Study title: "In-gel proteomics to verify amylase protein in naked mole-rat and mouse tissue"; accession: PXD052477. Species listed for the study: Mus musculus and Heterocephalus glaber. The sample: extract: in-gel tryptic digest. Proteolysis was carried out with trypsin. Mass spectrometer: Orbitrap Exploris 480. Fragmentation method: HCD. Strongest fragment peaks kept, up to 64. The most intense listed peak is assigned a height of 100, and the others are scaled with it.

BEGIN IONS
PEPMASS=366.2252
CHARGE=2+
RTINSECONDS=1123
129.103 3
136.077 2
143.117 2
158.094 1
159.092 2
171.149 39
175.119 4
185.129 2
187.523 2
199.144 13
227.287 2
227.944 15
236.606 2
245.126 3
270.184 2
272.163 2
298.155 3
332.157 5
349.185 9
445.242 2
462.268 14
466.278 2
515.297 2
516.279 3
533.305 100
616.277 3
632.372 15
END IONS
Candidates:
#1 VVALSSR: 0.99
Calculated monoisotopic mass: 730.4337 Da
Precursor mass error: +2.9 ppm
Explained intensity: 86%
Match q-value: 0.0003
Interpreted peaks: 175.119 (y1), 349.185 (y3), 462.268 (y4), 533.305 (y5), 632.372 (y6), 199.144 (b2), 270.184 (b3), 158.094 (y1-NH3), 245.126 (y2-NH3), 332.157 (y3-NH3), 445.242 (y4-NH3), 515.297 (y5-H2O), 516.279 (y5-NH3), 171.149 (a2), 185.129 (int(AL)), 272.163 (int(ALS))